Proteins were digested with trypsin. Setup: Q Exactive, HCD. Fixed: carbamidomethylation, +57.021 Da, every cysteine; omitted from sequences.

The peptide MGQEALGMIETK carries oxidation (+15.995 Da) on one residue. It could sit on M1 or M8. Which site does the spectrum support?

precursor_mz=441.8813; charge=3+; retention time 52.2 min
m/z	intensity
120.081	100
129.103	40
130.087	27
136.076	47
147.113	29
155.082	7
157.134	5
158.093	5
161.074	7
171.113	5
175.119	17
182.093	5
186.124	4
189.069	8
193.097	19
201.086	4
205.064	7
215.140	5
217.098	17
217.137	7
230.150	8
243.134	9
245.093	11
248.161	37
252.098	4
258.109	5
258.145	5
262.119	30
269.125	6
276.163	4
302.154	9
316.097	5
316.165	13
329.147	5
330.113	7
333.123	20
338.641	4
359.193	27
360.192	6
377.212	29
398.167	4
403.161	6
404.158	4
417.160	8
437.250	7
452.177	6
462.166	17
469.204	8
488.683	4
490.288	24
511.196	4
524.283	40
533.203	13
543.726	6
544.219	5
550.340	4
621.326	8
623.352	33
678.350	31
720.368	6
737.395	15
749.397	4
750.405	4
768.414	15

It is M1, and not M8, that fits b3 at 333.123, b4 at 462.166 and y6 at 678.350. The peptide is M(+15.99)GQEALGMIETK, with the modification on M1.

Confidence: confident
Ions assigned:
- 129.103: y1-18
- 248.161: y2
- 678.350: y6
- 147.113: y1
- 130.087: y1-17
- 359.193: y3-18
- 490.288: y4
- 333.123: b3
- 462.166: b4
- 533.203: b5
- 302.154: internal-LGM
- 469.204: b5-64
- 621.326: y5
- 230.150: y2-18
- 205.064: b2
- 269.125: b3-64
- 316.097: b3-17
- 329.147: internal-QEA
- 398.167: b4-64